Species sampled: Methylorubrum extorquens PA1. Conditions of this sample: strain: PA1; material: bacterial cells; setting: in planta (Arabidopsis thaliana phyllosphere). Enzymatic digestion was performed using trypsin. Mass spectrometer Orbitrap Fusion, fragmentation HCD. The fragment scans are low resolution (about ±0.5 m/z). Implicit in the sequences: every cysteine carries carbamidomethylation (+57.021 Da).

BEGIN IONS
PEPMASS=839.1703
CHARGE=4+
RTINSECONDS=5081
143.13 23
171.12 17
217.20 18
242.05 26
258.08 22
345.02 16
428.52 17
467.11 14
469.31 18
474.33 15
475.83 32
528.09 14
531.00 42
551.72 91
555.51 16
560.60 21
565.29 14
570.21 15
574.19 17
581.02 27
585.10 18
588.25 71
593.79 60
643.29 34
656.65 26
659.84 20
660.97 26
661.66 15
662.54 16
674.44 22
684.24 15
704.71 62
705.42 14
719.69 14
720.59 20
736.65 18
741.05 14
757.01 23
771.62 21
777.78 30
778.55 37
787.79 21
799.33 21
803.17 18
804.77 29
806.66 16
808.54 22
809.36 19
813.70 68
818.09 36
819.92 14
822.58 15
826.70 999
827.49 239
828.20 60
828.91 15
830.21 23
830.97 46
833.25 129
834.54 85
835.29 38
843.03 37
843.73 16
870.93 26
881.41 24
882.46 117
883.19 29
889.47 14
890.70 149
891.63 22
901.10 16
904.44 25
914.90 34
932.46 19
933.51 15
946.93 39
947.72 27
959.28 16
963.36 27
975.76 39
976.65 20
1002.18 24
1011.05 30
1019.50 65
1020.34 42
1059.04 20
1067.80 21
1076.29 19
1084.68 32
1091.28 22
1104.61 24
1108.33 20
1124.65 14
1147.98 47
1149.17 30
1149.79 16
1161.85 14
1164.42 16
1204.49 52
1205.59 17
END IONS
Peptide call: AMGLNCDAVQSGISGLQPFSCPLPSPRPLGAR 0.90
Mods: only the fixed ones | Mass error: +1.3 ppm | Share of listed intensity explained: 33% | Bonds covered: 4 of 31 | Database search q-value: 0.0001 | Protein match: Uncharacterized protein (TK0001_3328, A0A2N9ARY1) | Residues: 55-86 | Organism: Methylorubrum extorquens | Observed mass: 3352.652 Da | Residues whose order the peaks leave open: A1-A8, V9-G12, I13-L16, P18-R32
Interpreted peaks:
242.05 b_3-H2O
826.70 y_15++
833.25 b_8
890.70 y_16++
1204.49 b_12
1205.59 b_12 13C